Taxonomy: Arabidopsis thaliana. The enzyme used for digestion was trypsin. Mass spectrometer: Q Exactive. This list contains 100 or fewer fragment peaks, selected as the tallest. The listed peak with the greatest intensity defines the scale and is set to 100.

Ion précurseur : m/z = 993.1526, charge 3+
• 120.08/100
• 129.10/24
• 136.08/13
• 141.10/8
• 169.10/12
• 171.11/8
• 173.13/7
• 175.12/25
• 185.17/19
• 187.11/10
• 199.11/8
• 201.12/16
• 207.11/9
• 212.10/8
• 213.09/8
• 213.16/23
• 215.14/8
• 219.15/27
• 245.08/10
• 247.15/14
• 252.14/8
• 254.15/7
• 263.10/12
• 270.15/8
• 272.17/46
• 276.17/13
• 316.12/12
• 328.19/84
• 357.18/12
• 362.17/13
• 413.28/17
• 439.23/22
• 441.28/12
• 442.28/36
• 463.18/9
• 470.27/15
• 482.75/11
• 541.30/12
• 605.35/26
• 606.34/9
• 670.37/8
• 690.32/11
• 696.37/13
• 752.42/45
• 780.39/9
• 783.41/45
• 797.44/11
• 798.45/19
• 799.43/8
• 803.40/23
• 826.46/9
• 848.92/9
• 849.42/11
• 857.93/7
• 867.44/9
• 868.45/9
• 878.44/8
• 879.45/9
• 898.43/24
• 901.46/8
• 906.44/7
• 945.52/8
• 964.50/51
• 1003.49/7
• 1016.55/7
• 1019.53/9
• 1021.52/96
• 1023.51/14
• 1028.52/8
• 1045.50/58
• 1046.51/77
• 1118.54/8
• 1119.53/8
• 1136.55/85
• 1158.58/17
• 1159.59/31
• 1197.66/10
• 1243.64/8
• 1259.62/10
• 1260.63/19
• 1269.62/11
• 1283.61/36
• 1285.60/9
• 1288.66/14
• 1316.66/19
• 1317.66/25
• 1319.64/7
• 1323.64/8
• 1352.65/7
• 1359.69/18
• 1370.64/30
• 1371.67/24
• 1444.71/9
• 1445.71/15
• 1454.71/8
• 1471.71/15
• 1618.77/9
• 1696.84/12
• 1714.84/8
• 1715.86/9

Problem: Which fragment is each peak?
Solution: 175.12: y1; 272.17: y2; 442.28: y4; 605.35: y5; 752.42: y6; 867.44: y7; 964.50: y8; 482.75: y8^2; 1021.52: y9; 1136.55: y10; 1283.61: y11; 1370.64: y12; 1471.71: y13; 1618.77: y14; 247.15: b2; 362.17: b3; 690.32: b7; 803.40: b8; 1288.66: b12; 1359.69: b13; 849.42: y7-18; 1003.49: y9-18; 1118.54: y10-18; 1119.53: y10-17; 1352.65: y12-18; 1028.52: b10-18; 219.15: a2; 171.11: internal GL; 213.09: internal PD; 245.08: internal DE; 263.10: internal FD; 316.12: internal DEA; 357.18: internal GALD; 463.18: internal FDEA; 120.08: immonium F; 136.08: immonium Y; 868.45: y7 iso1

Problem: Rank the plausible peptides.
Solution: VFDEAGALDKLEAFTSFN[+0.9840]GPDFYGLPR - high

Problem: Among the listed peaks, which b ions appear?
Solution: b2, b3, b7, b8, b12 and b13.

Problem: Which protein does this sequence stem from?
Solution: Dihydroorotase, mitochondrial (PYR4, O04904), residues 311 to 337.

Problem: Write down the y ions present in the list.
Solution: y1, y2, y4, y5, y6, y7, y8, y9, y10, y11, y12, y13 and y14.

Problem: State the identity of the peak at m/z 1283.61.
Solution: The peak at m/z 1283.61 is the ion y11, which here means the last 11 residues (FNGPDFYGLPR), charge 1+.